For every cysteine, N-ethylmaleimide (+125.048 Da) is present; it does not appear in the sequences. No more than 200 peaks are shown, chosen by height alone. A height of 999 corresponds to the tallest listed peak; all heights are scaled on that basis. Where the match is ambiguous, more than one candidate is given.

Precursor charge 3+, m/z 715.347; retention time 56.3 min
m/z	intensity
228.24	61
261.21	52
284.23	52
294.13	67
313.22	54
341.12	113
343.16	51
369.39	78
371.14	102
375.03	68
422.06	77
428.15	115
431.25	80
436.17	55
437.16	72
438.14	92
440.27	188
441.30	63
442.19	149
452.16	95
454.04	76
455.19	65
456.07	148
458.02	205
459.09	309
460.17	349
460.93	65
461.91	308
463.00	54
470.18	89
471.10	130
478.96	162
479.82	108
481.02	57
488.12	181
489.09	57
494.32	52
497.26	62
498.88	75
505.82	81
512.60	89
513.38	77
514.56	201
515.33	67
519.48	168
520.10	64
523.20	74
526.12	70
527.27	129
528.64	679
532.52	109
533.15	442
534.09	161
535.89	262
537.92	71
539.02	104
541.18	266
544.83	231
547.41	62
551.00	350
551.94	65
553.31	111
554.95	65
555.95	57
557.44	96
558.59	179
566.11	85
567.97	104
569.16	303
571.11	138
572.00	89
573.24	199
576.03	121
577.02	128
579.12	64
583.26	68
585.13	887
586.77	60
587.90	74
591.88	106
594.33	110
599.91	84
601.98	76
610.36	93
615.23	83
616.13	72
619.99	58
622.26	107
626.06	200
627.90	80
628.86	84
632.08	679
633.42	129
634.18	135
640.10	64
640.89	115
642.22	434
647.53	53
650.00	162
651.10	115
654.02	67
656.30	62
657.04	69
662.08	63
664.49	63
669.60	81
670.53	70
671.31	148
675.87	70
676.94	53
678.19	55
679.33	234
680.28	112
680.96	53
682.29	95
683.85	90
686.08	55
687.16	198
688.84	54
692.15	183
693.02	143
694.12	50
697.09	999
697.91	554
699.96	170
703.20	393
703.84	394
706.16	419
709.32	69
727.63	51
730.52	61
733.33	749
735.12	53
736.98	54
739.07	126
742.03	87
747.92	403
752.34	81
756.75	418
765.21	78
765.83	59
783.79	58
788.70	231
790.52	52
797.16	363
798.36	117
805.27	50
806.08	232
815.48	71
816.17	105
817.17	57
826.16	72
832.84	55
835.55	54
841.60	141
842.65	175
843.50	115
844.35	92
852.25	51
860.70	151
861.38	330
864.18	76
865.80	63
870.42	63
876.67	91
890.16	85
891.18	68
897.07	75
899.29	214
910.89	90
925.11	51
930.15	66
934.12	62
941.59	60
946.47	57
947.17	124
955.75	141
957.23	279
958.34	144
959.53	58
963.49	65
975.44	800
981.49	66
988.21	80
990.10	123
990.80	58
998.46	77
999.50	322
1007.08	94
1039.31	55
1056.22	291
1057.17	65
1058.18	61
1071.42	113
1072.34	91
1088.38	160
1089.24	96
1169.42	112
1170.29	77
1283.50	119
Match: MSNEHTQEVLNQTVADLSK (very strong, 99%)
Modifications: none; Formula: C88H146N26O34S; Calculated monoisotopic mass: 2143.0215 Da; Explained intensity: 33%; Cleavages seen: 11 of 18; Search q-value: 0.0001; Precursor neutral mass: 2143.019 Da; Residues whose order the peaks leave open: S2-E8, A15-D16
Identified fragments: b10^2 (585.13), y9 (975.44), y7 (733.33), y6 (632.08), b9^2 (528.64), y5 (533.15), b11^2 (642.22), b12^2 (706.16), b13^2 (756.75), b13-H2O^2 (747.92), y8 (861.38), b18^2 (999.50), b4 or y4 (461.91), b9 (1056.22), b8 (957.23), y10^2 (544.83), b16^2 (899.29), y9^2 (488.12), y5 iso1 (534.09), y10 (1088.38), b8 iso1 (958.34), b17^2 (955.75), b11 (1283.50), b10 (1169.42), y11^2 (594.33), y10 iso1 (1089.24), y18^2 (1007.08), b10 iso1 (1170.29), b9 iso1 (1057.17)

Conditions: Protein cleavage by trypsin. Fragmentation: CID; instrument: Orbitrap Fusion Lumos. Low-resolution MS/MS; allow 0.5 m/z on fragment masses.